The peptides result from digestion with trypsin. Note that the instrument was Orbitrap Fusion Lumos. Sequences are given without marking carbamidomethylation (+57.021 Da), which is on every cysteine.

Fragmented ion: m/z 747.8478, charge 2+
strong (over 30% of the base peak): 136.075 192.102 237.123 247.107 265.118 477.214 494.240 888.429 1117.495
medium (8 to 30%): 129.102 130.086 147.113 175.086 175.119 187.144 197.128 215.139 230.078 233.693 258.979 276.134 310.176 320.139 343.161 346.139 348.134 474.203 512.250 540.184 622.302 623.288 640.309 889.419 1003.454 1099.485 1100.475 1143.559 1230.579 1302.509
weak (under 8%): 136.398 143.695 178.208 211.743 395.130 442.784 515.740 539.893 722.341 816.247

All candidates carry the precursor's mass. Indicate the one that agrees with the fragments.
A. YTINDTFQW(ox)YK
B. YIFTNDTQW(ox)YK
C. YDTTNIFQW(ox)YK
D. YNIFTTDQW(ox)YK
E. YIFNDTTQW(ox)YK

Answer: A (YTINDTFQW(ox)YK). b and y ions that find a matching peak: 9 for A, 4 for B, 4 for C, 4 for D and 4 for E.

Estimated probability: 90%
Assigned peaks: 129.102 y1-H2O+, 130.086 y1-NH3+, 136.075 imm. Y, 147.113 y1+, 187.144 internal TI-CO, 197.128 internal TI-H2O, 215.139 internal TI, 230.078 internal ND, 237.123 a2+, 247.107 b2-H2O+, 265.118 b2+, 276.134 internal FQ, 310.176 y2+, 343.161 internal IND, 494.240 y3-H2O+, 512.250 y3+, 622.302 y4-H2O+, 623.288 y4-NH3+, 640.309 y4+, 888.429 y6+, 1003.454 y7+, 1099.485 y8-H2O+, 1100.475 y8-NH3+, 1117.495 y8+, 1230.579 y9+